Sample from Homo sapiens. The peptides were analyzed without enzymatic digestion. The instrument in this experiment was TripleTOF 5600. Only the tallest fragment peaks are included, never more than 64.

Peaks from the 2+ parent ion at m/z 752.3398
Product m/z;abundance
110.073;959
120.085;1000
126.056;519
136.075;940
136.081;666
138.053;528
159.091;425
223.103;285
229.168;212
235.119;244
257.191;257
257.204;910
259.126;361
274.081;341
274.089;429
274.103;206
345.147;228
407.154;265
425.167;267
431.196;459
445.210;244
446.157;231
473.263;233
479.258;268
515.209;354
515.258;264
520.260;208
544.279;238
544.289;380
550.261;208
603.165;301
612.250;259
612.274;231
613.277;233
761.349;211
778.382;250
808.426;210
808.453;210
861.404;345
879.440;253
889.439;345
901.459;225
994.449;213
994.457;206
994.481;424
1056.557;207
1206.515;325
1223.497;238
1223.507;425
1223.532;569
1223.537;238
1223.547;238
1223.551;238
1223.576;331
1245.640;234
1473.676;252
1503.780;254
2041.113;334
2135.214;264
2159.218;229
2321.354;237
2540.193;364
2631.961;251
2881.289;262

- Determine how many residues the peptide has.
  Peptide length = 13 residues.

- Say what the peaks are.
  {"1206.52": "y10+", "445.21": "b4+", "544.28": "b5+ +V", "778.38": "b7+ +SF", "879.44": "b8+ +T", "994.46": "b9+ +D", "1223.53": "b11+ +ND", "861.40": "b8-H2O+", "136.08": "imm. Y"}

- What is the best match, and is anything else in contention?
    IPSM[+15.9949]VSFTDNDVY [98%]

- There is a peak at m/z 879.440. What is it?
  The ion b8+ accounts for m/z 879.440: the first 8 residues (IPSMVSFT), charge 1+.

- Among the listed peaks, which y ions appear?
  y10.

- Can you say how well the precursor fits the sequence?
  m/z calculated: 752.3372. Resulting error: +3.4 ppm.

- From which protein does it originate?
  Heat shock 70 kDa protein 13 (HSPA13, P48723), residues 67 to 79.